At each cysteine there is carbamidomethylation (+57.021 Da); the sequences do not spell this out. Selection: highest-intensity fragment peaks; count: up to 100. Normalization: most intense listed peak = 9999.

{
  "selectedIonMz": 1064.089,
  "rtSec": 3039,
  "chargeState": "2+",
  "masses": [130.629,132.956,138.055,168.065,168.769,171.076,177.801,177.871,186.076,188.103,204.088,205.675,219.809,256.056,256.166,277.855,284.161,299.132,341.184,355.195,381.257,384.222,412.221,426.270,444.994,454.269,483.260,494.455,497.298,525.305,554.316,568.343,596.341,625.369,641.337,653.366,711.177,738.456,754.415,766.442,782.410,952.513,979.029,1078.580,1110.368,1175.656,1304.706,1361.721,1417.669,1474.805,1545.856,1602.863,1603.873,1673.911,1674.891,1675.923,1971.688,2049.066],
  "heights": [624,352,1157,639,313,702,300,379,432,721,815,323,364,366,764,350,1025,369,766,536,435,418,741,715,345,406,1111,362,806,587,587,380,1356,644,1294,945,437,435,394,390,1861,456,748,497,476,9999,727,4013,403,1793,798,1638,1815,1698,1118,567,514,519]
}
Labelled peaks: 641.337 y(7) | 754.415 y(8) +I | 1175.656 y(13) | 1304.706 y(14) +E | 1361.721 y(15) +G | 1474.805 y(16) +L | 1545.856 y(17) +A | 1602.863 y(18) +G | 1673.911 y(19) +A | 979.029 y(22)(2+) +P[Oxidation]GI | 284.161 b(3) +GLP[Oxidation] | 341.184 b(4) +G | 454.269 b(5) +I | 525.305 b(6) +A | 653.366 b(8) +GA | 766.442 b(9) +L | 952.513 b(11) +GE | 256.166 a(3) | 426.270 a(5) | 625.369 a(8) | 738.456 a(9) | 171.076 int(P[Oxidation]G) | 412.221 int(P[Oxidation]GIAG) | 483.260 int(P[Oxidation]GIAGA) | 1603.873 y(18)+i
Potential peptides:
* GLP[Oxidation]GIAGALGEPGPLGISGPPGAR, probable, 90%
Modified residues: oxidation on P3
Molecular formula: C94H155N27O29
Share of listed intensity explained: 64%
Protein match: Collagen alpha-2(I) chain (Col1a2, Q01149)
Protein positions: 889-912
Species: Mus musculus
Precursor neutral mass: 2126.163 Da

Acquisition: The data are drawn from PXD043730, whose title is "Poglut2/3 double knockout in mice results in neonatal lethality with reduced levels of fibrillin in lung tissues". Taxonomy: Mus musculus. The proteins were cleaved with trypsin. For these measurements the instrument was Q Exactive and fragmentation was done by HCD.